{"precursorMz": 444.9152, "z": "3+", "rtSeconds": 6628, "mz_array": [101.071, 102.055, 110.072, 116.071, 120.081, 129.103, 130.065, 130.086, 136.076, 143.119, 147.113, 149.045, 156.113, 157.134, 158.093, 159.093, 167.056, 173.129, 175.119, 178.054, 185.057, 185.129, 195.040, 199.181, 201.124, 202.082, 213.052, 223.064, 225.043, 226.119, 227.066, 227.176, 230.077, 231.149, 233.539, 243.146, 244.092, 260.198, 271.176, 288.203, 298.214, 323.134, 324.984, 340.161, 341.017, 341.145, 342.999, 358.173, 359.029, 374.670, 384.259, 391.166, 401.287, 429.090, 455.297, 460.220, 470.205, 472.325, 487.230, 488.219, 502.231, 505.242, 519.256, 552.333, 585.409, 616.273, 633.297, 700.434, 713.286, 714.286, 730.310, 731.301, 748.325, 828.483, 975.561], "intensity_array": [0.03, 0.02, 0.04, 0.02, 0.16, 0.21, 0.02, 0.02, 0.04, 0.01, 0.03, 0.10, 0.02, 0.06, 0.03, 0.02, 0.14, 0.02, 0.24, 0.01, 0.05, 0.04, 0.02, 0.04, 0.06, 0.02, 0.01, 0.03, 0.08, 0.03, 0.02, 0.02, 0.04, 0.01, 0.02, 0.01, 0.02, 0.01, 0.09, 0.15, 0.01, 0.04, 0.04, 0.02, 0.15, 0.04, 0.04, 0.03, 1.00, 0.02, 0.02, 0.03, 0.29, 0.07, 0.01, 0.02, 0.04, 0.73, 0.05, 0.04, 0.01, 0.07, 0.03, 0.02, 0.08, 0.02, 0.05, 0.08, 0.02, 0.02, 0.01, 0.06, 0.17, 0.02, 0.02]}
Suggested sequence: [Acetyl]-M[Oxidation]TELQSALLLR
Match probability: 0.45
Other candidates: [Acetyl]-M[Oxidation]TELQSLALLR (prob. 0.40)
Precursor neutral mass: 1331.724 Da
Interpreted peaks for the leading candidate: 175.12: y1, 288.20: y2, 401.29: y3, 585.41: y5, 748.33: b6, 158.09: y1-NH3, 271.18: y2-NH3, 384.26: y3-NH3, 730.31: b6-H2O, 298.21: int ALL, 101.07: imm. Q, 102.06: imm. E

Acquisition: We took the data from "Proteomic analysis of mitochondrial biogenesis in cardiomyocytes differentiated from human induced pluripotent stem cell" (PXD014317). The study covers Homo sapiens and Mus musculus. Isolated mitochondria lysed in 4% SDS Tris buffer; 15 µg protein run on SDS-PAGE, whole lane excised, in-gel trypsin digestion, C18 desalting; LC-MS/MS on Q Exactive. Sample details: material: iPSC-derived cardiomyocytes; time: day 12 of differentiation; extract: mitochondria-enriched protein extract. Enzymatic digestion was performed using trypsin. Instrument = Q Exactive.